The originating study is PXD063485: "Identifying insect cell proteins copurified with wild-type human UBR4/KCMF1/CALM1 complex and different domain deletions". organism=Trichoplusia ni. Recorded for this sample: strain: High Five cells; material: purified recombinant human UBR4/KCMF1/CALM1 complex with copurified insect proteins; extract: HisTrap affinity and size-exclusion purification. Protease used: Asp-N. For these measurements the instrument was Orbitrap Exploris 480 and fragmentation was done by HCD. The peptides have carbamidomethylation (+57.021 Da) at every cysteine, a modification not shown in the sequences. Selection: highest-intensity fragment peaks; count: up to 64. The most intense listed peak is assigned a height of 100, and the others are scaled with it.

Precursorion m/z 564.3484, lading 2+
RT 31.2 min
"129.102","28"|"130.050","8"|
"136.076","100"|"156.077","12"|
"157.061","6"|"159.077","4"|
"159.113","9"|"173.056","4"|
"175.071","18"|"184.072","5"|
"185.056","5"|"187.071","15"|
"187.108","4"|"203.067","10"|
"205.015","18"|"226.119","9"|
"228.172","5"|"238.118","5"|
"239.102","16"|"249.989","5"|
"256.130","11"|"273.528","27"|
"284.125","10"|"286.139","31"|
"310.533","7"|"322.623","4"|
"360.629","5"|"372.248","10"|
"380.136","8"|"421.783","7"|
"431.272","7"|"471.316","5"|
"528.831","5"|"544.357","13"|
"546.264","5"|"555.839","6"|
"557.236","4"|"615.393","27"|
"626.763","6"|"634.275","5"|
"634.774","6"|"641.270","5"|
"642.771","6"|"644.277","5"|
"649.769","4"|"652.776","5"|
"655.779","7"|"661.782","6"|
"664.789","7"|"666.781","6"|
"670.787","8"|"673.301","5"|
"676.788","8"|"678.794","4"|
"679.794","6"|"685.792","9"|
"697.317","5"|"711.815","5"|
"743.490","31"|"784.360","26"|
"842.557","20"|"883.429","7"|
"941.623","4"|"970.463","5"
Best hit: DAVVKAIGKRA, near certain
PTMs: none; Explained intensity: 26%; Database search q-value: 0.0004; Order not shown by the fragments: D1-A2, G8-A11
Annotation: y(4) = 431.272, y(5) = 544.357, y(6) = 615.393, y(7) = 743.490, y(7)²⁺ = 372.248, y(8) = 842.557, y(8)²⁺ = 421.783, y(9) = 941.623, y(9)²⁺ = 471.316, b(2) = 187.071, b(3) = 286.139, a(2) = 159.077, parent-NH3²⁺ = 555.839